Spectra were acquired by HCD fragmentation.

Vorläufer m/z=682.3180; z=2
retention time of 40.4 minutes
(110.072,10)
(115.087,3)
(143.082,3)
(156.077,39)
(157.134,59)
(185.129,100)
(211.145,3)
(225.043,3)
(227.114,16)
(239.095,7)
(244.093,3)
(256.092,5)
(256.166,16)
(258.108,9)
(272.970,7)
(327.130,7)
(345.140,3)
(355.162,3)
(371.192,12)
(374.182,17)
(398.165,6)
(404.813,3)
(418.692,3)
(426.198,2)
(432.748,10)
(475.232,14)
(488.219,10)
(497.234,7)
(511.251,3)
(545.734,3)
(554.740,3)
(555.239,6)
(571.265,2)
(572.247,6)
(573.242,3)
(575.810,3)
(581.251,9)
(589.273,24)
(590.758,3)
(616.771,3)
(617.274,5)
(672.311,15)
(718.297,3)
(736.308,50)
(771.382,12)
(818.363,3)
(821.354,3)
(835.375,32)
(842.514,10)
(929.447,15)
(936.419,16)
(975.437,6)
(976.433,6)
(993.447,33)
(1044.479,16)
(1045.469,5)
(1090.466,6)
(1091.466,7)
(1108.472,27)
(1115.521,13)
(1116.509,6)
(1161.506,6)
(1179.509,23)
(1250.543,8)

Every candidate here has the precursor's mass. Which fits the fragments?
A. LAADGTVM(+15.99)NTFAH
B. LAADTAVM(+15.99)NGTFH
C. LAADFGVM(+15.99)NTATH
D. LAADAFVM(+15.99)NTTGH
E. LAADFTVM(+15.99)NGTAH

A, which is LAADGTVM(+15.99)NTFAH. Tally of matched b and y ions: 16 for A, 11 for B, 10 for C, 10 for D and 11 for E.

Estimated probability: 99%
Marked peaks: {"b2": 185.129, "a2": 157.134, "y6": 736.308, "y1": 156.077, "y9": 993.447, "y7": 835.375, "y10": 1108.472, "y5": 589.273, "y11": 1179.509, "y3": 374.182, "y10-CH4SO": 1044.479, "y2": 227.114, "b3": 256.166, "y8": 936.419, "y6-CH4SO": 672.311, "y9-CH4SO": 929.447, "y4": 475.232, "b4": 371.192, "y7-CH4SO": 771.382, "y9-H2O^2+": 488.219, "imm H": 110.072, "int. AAD": 258.108, "y11-H2O^2+": 581.251, "y12": 1250.543, "y10-H2O M+1": 1091.466, "y9-H2O M+1": 976.433, "y5-NH3": 572.247, "y10-H2O": 1090.466, "y11-H2O": 1161.506, "y9-H2O": 975.437, "b6-H2O": 511.251, "y12-H2O^2+": 616.771, "y6-H2O": 718.297, "y10^2+": 554.740, "int. AA-CO": 115.087, "y10-H2O^2+": 545.734, "int. AA": 143.082, "int. ADG": 244.093, "int. ADGT": 345.140, "y5-H2O": 571.265}